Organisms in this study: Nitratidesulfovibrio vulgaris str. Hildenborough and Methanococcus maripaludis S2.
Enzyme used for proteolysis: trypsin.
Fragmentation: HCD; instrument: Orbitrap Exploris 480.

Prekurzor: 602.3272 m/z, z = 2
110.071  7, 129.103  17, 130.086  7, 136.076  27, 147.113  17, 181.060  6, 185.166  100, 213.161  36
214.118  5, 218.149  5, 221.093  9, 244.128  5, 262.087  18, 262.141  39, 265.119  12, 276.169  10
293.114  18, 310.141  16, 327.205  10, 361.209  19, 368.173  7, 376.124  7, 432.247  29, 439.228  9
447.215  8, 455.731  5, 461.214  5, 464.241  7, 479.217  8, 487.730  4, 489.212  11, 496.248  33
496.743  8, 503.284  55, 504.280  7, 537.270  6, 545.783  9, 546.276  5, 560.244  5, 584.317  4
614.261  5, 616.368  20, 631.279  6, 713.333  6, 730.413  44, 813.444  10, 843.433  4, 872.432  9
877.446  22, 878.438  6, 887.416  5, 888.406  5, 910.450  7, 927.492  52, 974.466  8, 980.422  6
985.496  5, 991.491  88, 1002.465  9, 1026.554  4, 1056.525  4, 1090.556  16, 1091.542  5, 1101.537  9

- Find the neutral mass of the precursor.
  (m/z − 1.00728) × 2 = 1202.640 Da.

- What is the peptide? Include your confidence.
  IVNM[Oxidation]NIAAVDK
Posterior probability: 99%

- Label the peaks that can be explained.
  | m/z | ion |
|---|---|
| 129.103 | y1-H2O |
| 130.086 | y1-NH3 |
| 147.113 | y1 |
| 185.166 | a2 |
| 213.161 | b2 |
| 214.118 | internal-VN |
| 244.128 | y2-H2O |
| 262.087 | internal-NM[Oxidation] |
| 262.141 | y2 |
| 327.205 | b3 |
| 361.209 | y3 |
| 432.247 | y4 |
| 439.228 | y8^2 |
| 489.212 | internal-NM[Oxidation]NI |
| 496.248 | y9^2 |
| 503.284 | y5 |
| 537.270 | y10-NH3^2 |
| 545.783 | y10^2 |
| 616.368 | y6 |
| 730.413 | y7 |
| 813.444 | y8-CH4SO |
| 877.446 | y8 |
| 927.492 | y9-CH4SO |
| 974.466 | y9-NH3 |
| 991.491 | y9 |
| 1026.554 | y10-CH4SO |
| 1090.556 | y10 |

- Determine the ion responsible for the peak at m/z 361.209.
  m/z 361.209 is identified as y3, representing the last 3 residues (VDK), charge 1+.

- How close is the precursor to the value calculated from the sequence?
  Since the calculated m/z is 602.3237, the error works out to +5.8 ppm.

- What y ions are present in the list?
  y1, y2, y3, y4, y5, y6, y7, y8, y9 and y10.